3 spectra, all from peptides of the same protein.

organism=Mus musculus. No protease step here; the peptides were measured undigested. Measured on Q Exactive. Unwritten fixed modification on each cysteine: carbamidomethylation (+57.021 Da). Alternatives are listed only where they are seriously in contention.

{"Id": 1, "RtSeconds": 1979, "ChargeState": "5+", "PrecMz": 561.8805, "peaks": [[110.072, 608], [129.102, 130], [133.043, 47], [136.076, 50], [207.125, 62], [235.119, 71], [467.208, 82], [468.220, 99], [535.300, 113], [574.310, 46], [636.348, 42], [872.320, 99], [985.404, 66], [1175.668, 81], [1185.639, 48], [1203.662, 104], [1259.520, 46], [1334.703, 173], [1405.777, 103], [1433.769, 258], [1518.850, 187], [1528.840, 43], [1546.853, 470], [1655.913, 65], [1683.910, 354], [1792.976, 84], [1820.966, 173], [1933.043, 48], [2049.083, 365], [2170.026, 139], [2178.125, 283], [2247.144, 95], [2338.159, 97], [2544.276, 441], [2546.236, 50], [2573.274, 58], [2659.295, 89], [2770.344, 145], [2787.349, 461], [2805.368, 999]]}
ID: YRSKTSNRPLMVIHHLDECPHSQ
Confidence in the match: firm
Competing matches: none close
Peak annotations: 110.072 imm H | 133.043 imm C(cam) | 136.076 imm Y | 207.125 internal PH-CO | 235.119 internal PH | 468.220 y4 | 535.300 b4 | 636.348 b5 | 872.320 y7 | 985.404 y8 | 1175.668 a10 | 1185.639 b10-H2O | 1203.662 b10 | 1259.520 y10 | 1334.703 b11 | 1405.777 a12 | 1433.769 b12 | 1518.850 a13 | 1528.840 b13-H2O | 1546.853 b13 | 1655.913 a14 | 1683.910 b14 | 1792.976 a15 | 1820.966 b15 | 2049.083 b17 | 2170.026 y18 | 2178.125 b18 | 2338.159 b19 | 2659.295 b22 | 2805.368 p

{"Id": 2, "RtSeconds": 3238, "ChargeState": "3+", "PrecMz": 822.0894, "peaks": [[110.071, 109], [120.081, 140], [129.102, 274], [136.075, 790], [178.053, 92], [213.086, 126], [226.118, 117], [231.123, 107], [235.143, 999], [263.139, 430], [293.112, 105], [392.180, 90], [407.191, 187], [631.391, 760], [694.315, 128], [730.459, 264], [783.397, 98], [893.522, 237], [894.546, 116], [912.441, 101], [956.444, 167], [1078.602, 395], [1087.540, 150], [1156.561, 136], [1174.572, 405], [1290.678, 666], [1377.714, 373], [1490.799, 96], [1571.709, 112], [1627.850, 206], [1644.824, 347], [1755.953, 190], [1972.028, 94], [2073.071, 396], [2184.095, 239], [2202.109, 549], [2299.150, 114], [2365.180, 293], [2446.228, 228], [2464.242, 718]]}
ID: VYETTDKHLSPDGQYVPRIVF
Confidence in the match: firm
Competing matches: none close
Peak annotations: 110.071 imm H | 120.081 imm F | 136.075 imm Y | 213.086 internal PD | 235.143 a2 | 263.139 b2 | 293.112 internal YE | 392.180 b3 | 631.391 y5 | 730.459 y6 | 893.522 y7 | 956.444 b8-H2O | 1078.602 y9 | 1087.540 b9 | 1156.561 b10-H2O | 1174.572 b10 | 1290.678 y11 | 1377.714 y12 | 1490.799 y13 | 1627.850 y14 | 1755.953 y15 | 1972.028 y17 | 2073.071 y18 | 2184.095 y19-H2O | 2202.109 y19 | 2299.150 b20 | 2365.180 y20 | 2464.242 p

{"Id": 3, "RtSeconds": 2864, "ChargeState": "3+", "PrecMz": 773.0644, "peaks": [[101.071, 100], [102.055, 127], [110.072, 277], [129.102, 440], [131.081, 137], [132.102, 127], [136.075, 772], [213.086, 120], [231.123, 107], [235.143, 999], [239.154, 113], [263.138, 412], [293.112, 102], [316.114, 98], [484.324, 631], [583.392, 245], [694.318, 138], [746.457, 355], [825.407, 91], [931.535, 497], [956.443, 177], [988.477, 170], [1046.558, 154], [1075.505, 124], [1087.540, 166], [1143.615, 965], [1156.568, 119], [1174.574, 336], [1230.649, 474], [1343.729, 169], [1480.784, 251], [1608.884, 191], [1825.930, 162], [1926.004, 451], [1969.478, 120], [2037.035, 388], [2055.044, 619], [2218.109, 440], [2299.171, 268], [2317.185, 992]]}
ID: VYETTDKHLSPDGQYVPRIV
Confidence in the match: firm
Competing matches: none close
Peak annotations: 101.071 imm Q | 102.055 imm E | 110.072 imm H | 136.075 imm Y | 213.086 internal PD | 235.143 a2 | 263.138 b2 | 293.112 internal YE | 484.324 y4 | 583.392 y5 | 746.457 y6 | 931.535 y8 | 956.443 b8-H2O | 1046.558 y9 | 1087.540 b9 | 1143.615 y10 | 1156.568 b10-H2O | 1174.574 b10 | 1230.649 y11 | 1343.729 y12 | 1480.784 y13 | 1608.884 y14 | 1926.004 y17 | 2037.035 y18-H2O | 2055.044 y18 | 2218.109 y19 | 2317.185 p

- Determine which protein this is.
  Anterior gradient protein 2 homolog (Agr2, O88312).

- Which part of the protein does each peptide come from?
  YRSKTSNRPLMVIHHLDECPHSQ (63-85), VYETTDKHLSPDGQYVPRIV (110-129), VYETTDKHLSPDGQYVPRIVF (110-130).

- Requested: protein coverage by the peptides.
  Covered residues: 44/175 (25%).